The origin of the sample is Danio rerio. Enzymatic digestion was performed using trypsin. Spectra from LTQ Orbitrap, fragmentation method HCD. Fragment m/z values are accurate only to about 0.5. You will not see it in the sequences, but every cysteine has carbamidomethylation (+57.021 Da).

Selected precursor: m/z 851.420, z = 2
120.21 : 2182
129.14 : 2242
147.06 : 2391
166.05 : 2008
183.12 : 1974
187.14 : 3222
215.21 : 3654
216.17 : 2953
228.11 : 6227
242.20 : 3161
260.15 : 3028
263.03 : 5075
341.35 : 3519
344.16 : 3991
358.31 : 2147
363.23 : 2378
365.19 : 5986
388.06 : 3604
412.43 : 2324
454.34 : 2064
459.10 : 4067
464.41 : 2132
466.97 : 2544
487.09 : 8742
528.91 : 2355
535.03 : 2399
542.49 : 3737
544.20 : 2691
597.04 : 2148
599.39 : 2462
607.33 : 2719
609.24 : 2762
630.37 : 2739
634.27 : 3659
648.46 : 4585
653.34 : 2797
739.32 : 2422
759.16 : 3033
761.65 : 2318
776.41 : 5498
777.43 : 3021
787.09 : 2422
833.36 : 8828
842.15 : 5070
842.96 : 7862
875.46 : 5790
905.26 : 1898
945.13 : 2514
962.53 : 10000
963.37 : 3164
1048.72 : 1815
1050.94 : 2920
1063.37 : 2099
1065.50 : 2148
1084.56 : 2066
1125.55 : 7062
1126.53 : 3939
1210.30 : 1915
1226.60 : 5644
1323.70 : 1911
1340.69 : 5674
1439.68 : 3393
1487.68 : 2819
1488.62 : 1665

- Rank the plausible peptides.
  LTFNTYSVQSGEDLK
Match probability: 99%

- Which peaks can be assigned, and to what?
  imm. F 120.21, y1-H2O 129.14, y1 147.06, a2 187.14, b2 215.21, y2-H2O 242.20, y2 260.15, b3-H2O 344.16, y3-NH3 358.31, y5-NH3 544.20, y6-H2O 630.37, y6 648.46, y7 776.41, y7 13C 777.43, p-H2O++ 842.15, y8 875.46, y9 962.53, y9 13C 963.37, y10 1125.55, y10 13C 1126.53, y11 1226.60, y12-NH3 1323.70, y12 1340.69, y13 1487.68, y13 13C 1488.62

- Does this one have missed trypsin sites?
  Missed sites: 0.

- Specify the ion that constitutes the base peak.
  The ion y9 accounts for m/z 962.53: the last 9 residues (SVQSGEDLK), charge 1+.

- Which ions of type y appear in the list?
  y1, y2, y6, y7, y8, y9, y10, y11, y12 and y13.